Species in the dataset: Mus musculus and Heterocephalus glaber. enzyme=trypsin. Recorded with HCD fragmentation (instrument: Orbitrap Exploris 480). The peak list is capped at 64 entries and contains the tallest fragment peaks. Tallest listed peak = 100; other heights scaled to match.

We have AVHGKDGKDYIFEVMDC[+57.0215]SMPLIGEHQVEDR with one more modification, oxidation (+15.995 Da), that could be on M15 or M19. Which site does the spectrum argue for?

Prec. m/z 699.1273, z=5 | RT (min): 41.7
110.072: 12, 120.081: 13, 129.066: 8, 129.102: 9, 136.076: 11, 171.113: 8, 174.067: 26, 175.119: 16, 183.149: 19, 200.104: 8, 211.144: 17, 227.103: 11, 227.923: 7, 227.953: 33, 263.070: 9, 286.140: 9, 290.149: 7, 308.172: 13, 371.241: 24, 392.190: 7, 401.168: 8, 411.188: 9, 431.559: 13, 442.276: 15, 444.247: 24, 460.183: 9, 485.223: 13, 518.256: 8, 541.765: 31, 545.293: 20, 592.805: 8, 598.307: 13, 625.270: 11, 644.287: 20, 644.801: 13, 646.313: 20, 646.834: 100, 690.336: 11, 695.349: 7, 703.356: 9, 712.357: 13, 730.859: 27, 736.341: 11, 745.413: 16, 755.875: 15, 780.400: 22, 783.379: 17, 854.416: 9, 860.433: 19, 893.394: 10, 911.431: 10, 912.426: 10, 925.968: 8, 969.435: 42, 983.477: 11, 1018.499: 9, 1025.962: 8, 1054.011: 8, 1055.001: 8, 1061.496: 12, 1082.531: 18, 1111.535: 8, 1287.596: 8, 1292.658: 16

site: M15 | peptide: AVHGKDGKDYIFEVM[+15.9949]DC[+57.0215]SMPLIGEHQVEDR. Fits M15, not M19: y12 2+ at 712.357, y13 2+ at 755.875 and y15 2+ at 893.394.

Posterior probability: 99%
Interpreted peaks: 110.072 -> H immonium, 120.081 -> F immonium, 136.076 -> Y immonium, 171.113 -> b2, 175.119 -> y1, 183.149 -> PL-CO internal, 211.144 -> PL internal, 263.070 -> M[+15.9949]D internal, 290.149 -> y2, 308.172 -> b3, 392.190 -> y6 2+, 431.559 -> y11 3+, 485.223 -> y8 2+, 518.256 -> y4, 541.765 -> y9 2+, 592.805 -> b11 2+, 598.307 -> y10 2+, 646.313 -> y5, 646.834 -> y11 2+, 703.356 -> y12-H2O 2+, 712.357 -> y12 2+, 730.859 -> b13 2+, 755.875 -> y13 2+, 780.400 -> b14 2+, 783.379 -> y6, 893.394 -> y15 2+, 911.431 -> b16 2+, 912.426 -> y7, 969.435 -> y8, 1025.962 -> b18-H2O 2+, 1082.531 -> y9, 1292.658 -> y11